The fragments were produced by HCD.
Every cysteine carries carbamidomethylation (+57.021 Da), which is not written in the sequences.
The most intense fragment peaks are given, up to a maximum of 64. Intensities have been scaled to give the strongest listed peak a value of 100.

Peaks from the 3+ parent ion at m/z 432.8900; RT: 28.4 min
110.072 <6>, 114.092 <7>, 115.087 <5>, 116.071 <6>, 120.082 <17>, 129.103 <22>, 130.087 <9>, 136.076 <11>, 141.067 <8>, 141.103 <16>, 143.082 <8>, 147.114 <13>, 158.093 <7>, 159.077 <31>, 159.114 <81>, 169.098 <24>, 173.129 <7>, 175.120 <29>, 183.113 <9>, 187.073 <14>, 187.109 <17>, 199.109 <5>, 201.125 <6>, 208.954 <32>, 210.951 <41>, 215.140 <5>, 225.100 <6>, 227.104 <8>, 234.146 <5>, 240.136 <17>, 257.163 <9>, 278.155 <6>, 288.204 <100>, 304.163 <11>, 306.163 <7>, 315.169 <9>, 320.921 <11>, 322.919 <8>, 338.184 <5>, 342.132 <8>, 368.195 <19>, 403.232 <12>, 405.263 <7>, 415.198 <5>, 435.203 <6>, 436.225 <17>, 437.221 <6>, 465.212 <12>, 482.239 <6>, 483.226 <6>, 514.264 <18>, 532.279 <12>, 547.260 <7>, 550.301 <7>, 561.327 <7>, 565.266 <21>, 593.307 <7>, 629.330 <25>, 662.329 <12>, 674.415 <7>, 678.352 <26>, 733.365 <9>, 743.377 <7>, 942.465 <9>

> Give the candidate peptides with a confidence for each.
SVPAAQNPEDLR (prob. 99%)

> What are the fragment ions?
288.204 -> y2, 159.114 -> a2, 175.120 -> y1, 629.330 -> y5, 169.098 -> b2-H2O, 368.195 -> internal-PAAQ, 514.264 -> y4-H2O, 240.136 -> internal-PAA, 187.109 -> b2, 436.225 -> y7++, 403.232 -> y3, 532.279 -> y4, 942.465 -> y8, 315.169 -> y5++, 342.132 -> internal-PED, 143.082 -> internal-AA, 227.104 -> internal-PE, 306.163 -> y5-H2O++, 743.377 -> y6, 158.093 -> y1-NH3, 482.239 -> internal-PAAQN, 199.109 -> internal-PE-CO, 115.087 -> internal-AA-CO

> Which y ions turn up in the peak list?
y1, y2, y3, y4, y5, y6, y7 and y8.

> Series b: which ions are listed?
b2.

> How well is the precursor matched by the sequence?
The calculated m/z equals 432.8896; accordingly, the error equals +0.9 ppm.